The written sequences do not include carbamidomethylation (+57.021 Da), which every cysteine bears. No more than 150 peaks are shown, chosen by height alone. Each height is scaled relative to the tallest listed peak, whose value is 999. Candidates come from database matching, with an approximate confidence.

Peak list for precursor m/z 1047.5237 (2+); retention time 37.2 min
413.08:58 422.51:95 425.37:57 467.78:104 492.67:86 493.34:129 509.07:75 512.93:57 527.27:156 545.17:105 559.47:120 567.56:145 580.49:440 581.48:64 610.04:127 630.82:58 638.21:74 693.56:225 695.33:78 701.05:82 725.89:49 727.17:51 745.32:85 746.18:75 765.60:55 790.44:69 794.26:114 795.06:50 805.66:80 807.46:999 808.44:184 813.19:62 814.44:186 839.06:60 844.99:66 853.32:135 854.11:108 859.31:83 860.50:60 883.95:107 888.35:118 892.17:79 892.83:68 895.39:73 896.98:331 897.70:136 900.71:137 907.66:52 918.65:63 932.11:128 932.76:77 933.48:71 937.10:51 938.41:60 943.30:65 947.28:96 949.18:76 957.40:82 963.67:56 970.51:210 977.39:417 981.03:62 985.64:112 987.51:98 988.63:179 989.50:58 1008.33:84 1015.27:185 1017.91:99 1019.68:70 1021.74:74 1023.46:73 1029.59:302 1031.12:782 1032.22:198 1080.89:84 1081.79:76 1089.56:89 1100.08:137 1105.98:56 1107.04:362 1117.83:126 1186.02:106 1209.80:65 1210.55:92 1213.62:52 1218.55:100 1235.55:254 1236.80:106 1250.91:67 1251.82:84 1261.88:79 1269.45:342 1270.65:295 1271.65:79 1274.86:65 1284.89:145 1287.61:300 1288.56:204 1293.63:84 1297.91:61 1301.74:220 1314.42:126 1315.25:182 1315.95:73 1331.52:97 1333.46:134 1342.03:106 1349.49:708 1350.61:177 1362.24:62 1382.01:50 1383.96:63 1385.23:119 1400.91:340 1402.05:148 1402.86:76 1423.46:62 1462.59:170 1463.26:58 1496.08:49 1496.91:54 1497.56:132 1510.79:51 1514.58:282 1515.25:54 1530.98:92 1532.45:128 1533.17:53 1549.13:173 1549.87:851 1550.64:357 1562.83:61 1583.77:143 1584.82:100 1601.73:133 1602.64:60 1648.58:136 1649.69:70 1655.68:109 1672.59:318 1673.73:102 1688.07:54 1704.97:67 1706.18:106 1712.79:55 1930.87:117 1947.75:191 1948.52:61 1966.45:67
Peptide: DSVSGVSLNEEGINLSAFQK
Est. probability: 0.99
Modified residues: none | Formula: C89H144N24O34 | Theoretical neutral mass: 2093.0277 Da | Precursor mass error: +2.5 ppm | Intensity explained: 43% | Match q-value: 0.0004 | Source protein: Flagellar hook-associated protein 1 (flgK, A0A5D0WP00) | Protein's organism: Acetobacterium wieringae | Neutral mass: 2093.033 Da
Annotated peaks:
- y4, 493.34
- b6-H2O, 527.27
- b6, 545.17
- y5, 580.49
- y5 13C, 581.48
- y6, 693.56
- b8, 745.32
- y7-NH3, 790.44
- y7, 807.46
- y7 13C, 808.44
- y16++, 853.32
- b9, 859.31
- y17++, 896.98
- b10-H2O, 970.51
- y9, 977.39
- y10-NH3 or a11, 1089.56
- y11-NH3, 1218.55
- y11, 1235.55
- b13-H2O, 1269.45
- b13-H2O 13C, 1270.65
- b13, 1287.61
- b13 13C, 1288.56
- y12, 1349.49
- y12 13C, 1350.61
- y13, 1462.59
- b15, 1514.58
- y14, 1549.87
- b16-H2O, 1583.77
- b16-H2O 13C, 1584.82
- b16, 1601.73
- b16 13C, 1602.64
- y15, 1648.58
- y15 13C, 1649.69
- b17-NH3, 1655.68
- b17, 1672.59
- b17 13C, 1673.73
- b19-NH3, 1930.87
- b19, 1947.75

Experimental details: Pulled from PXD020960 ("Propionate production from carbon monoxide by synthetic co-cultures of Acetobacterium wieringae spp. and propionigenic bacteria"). Organisms in this study: Acetobacterium wieringae and Anaerotignum neopropionicum DSM 3847. Recorded for this sample: strain: Acetobacterium wieringae strain JM + Anaerotignum neopropionicum DSM 3847; material: cell pellet; treatment: carbon monoxide with 20 mM acetate; medium: basal medium with 1 mM formate, 0.1 g/L yeast extract, 20 mM acetate, CO/N2/CO2 (50:30:20) headspace; time: day 4; extract: SDS lysate, in-gel trypsin digest; fraction: gel slice 2. The proteins underwent trypsin digestion. Recorded with CID fragmentation (instrument: LTQ Orbitrap). The fragment scans are low resolution (about ±0.5 m/z).